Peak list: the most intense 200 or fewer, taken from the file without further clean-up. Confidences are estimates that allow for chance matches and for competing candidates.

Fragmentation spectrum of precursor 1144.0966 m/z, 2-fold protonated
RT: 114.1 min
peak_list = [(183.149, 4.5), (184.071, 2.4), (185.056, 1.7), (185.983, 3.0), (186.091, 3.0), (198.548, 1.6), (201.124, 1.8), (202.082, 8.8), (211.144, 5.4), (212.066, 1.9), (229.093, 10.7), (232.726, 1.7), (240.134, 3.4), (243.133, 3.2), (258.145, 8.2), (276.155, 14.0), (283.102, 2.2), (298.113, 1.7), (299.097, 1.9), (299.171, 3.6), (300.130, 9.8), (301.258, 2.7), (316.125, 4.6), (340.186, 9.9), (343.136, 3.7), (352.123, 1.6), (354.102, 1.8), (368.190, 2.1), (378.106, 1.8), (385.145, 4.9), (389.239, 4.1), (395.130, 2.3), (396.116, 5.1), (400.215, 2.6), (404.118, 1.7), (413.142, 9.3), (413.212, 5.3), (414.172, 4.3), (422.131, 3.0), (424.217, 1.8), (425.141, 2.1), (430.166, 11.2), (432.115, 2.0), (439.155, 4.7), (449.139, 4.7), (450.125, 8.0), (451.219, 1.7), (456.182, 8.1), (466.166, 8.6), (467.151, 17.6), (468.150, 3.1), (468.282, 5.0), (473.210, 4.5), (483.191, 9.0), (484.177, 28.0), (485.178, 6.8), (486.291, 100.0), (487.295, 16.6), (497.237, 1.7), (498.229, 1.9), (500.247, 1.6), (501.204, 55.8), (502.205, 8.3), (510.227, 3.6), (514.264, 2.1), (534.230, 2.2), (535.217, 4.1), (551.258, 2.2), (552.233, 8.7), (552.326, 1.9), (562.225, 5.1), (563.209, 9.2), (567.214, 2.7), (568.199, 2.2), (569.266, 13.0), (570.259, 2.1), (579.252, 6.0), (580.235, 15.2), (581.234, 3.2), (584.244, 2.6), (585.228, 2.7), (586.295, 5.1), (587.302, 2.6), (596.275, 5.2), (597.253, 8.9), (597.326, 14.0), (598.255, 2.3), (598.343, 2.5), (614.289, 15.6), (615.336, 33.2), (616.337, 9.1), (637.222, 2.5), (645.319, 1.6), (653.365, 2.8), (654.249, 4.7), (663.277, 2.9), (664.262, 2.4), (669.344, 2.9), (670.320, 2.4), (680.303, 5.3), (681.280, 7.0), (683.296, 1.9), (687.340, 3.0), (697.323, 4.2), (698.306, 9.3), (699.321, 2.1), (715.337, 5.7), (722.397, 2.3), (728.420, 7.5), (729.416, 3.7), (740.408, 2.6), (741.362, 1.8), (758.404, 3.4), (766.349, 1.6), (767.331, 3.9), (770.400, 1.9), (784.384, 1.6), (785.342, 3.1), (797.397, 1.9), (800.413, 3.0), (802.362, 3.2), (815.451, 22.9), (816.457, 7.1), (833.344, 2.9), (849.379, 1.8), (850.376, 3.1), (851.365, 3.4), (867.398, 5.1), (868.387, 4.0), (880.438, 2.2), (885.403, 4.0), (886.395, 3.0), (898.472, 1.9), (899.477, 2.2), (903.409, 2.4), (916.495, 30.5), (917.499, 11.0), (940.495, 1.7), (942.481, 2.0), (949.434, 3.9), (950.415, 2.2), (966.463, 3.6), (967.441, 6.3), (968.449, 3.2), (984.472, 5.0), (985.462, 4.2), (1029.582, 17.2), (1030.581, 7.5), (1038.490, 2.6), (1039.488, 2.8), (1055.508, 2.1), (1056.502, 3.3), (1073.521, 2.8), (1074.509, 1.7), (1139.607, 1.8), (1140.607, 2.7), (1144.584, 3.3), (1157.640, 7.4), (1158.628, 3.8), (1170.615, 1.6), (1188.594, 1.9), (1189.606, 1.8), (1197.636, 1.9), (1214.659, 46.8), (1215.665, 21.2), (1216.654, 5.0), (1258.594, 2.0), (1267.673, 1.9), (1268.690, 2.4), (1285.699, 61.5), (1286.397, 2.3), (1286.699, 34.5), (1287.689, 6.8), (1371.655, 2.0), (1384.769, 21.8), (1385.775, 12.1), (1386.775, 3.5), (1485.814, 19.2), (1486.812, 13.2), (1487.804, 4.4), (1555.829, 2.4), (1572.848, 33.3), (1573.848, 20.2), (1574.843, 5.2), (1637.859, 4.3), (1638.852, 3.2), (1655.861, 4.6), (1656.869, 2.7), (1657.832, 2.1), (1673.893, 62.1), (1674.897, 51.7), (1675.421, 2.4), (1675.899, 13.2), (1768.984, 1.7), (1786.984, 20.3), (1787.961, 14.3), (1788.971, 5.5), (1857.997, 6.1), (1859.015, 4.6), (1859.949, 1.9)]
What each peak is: 276.155 y2; 389.239 y3; 486.291 y4; 615.336 y5; 728.420 y6; 815.451 y7; 916.495 y8; 1029.582 y9; 1157.640 y10; 1214.659 y11; 1285.699 y12; 1384.769 y13; 1485.814 y14; 1572.848 y15; 1673.893 y16; 1786.984 y17; 202.082 b2; 316.125 b3; 430.166 b4; 501.204 b5; 614.289 b6; 715.337 b7; 802.362 b8; 903.409 b9; 1073.521 b11; 1258.594 b13; 258.145 y2-H2O; 468.282 y4-H2O; 597.326 y5-H2O; 899.477 y8-NH3; 1140.607 y10-NH3; 1197.636 y11-NH3; 1555.829 y15-NH3; 184.071 b2-H2O; 185.056 b2-NH3; 298.113 b3-H2O; 299.097 b3-NH3; 413.142 b4-NH3; 483.191 b5-H2O; 484.177 b5-NH3; 596.275 b6-H2O; 697.323 b7-H2O; 698.306 b7-NH3; 785.342 b8-NH3; 885.403 b9-H2O; 886.395 b9-NH3; 984.472 b10-H2O; 985.462 b10-NH3; 1055.508 b11-H2O; 1056.502 b11-NH3; 473.210 a5; 586.295 a6; 687.340 a7; 183.149 internal PL-CO; 201.124 internal TV; 211.144 internal PL; 229.093 internal NN; 243.133 internal IE; 299.171 internal NAI; 300.130 internal NNA; 340.186 internal IEP; 343.136 internal NNN; 413.212 internal NNAI; 414.172 internal NNNA; 485.178 b5-NH3 iso1; 487.295 y4 iso1; 502.205 b5 iso1; 587.302 a6 iso1; 616.337 y5 iso1; 816.457 y7 iso1; 917.499 y8 iso1; 1030.581 y9 iso1; 1215.665 y11 iso1; 1286.699 y12 iso1; 1385.775 y13 iso1; 1386.775 y13 iso2; 1486.812 y14 iso1; 1487.804 y14 iso2; 1573.848 y15 iso1; 1574.843 y15 iso2; 1674.897 y16 iso1; 1675.899 y16 iso2
Best hit: SNNNAITSTVAGQITSIEPLEK
Estimated probability: 0.99
Modified residues: none
Calculated mass: 2286.1703 Da
Error: +3.6 ppm
Share of listed intensity explained: 72%
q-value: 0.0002
Neutral mass: 2286.179 Da

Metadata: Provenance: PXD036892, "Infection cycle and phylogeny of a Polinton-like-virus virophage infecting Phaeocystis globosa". Experimental condition: method: Q Exactive HF. The proteins underwent trypsin digestion. The peptide ions were fragmented by HCD.